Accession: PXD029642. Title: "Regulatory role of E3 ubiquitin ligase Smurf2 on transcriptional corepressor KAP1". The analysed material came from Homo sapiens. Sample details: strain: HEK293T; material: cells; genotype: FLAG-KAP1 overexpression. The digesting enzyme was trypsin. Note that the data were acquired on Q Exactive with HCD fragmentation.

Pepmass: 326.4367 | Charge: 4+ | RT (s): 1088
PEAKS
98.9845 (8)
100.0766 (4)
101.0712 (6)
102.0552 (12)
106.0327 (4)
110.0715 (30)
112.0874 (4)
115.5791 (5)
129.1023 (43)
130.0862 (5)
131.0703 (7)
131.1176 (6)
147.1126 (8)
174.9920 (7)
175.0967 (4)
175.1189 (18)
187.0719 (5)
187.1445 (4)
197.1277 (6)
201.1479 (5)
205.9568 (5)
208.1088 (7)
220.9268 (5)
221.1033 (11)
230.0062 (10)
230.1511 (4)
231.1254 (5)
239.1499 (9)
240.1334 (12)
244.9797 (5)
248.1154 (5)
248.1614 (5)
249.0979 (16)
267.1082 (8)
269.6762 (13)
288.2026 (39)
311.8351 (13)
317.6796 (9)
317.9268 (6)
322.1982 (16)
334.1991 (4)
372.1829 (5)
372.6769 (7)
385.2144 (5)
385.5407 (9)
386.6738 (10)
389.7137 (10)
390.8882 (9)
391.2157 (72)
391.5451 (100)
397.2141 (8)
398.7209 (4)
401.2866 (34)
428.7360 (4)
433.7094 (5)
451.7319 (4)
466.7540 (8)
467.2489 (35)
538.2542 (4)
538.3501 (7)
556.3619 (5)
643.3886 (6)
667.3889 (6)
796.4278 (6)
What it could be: {"IQKHQ(deam)EHILR": 0.95}
Modifications: deamidation on Q5
Chemical formula: C57H95N19O16
Precursor error: -2.1 ppm
Explained intensity: 34%
Backbone bonds with an ion: 8 of 9
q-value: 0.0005
Protein's organism: Homo sapiens
Peaks accounted for: 288.2026 -> y2, 467.2489 -> y7^2, 401.2866 -> y3, 110.0715 -> immonium H, 175.1189 -> y1, 269.6762 -> y4^2, 311.8351 -> y7^3, 102.0552 -> immonium E, 389.7137 -> y6-H2O^2, 397.2141 -> y9^3, 538.3501 -> y4, 796.4278 -> y6, 667.3889 -> y5, 101.0712 -> immonium Q, 201.1479 -> y3^2, 398.7209 -> y6^2, 451.7319 -> b7^2, 334.1991 -> y5^2, 112.0874 -> immonium R-NH3